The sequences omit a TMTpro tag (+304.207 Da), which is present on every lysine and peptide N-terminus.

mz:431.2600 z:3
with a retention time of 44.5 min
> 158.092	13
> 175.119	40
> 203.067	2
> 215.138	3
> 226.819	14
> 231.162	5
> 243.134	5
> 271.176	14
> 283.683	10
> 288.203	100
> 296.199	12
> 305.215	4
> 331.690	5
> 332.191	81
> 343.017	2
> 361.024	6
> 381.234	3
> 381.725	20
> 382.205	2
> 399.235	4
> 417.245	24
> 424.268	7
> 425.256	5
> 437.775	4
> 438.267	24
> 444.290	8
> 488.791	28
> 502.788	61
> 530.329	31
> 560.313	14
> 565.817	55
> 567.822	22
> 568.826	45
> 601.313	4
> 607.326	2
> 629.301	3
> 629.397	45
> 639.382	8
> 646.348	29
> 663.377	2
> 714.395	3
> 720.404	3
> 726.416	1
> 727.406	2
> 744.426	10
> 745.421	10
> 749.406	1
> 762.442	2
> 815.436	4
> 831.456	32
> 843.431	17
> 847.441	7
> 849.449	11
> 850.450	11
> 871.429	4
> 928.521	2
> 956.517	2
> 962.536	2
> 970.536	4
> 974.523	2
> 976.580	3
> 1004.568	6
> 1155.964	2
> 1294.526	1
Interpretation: RSDVIEIR
Confidence: very high, 99%
Modifications: only the fixed ones
Formula: C49[13C]7H99N15[15N]2O17
Monoisotopic mass: 1290.7580 Da
Error: +0.1 ppm
Share of listed intensity explained: 63%
Bond coverage: 7 of 7
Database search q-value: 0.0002
Order not shown by the fragments: none
Peak assignments: y2 at 288.203; b3(2+) at 332.191; b6(2+) at 502.788; y5 at 629.397; y1 at 175.119; y7 at 831.456; y4 at 530.329; b3-17 at 646.348; y3 at 417.245; b5(2+) at 438.267; b4(2+) at 381.725; y2-17 at 271.176; y1-17 at 158.092; b4-17 at 745.421; y6 at 744.426; b6 at 1004.568; precursor-18(3+) at 425.256; internal IE at 243.134; b1(2+) at 231.162; y3-18 at 399.235; tag ion at 305.215; internal IE-28 at 215.138; a6 at 976.580; internal SD at 203.067; b3 at 663.377; b4 at 762.442; y6-18 at 726.416

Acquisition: Enzyme used for proteolysis: trypsin. Instrument | Orbitrap Fusion Lumos.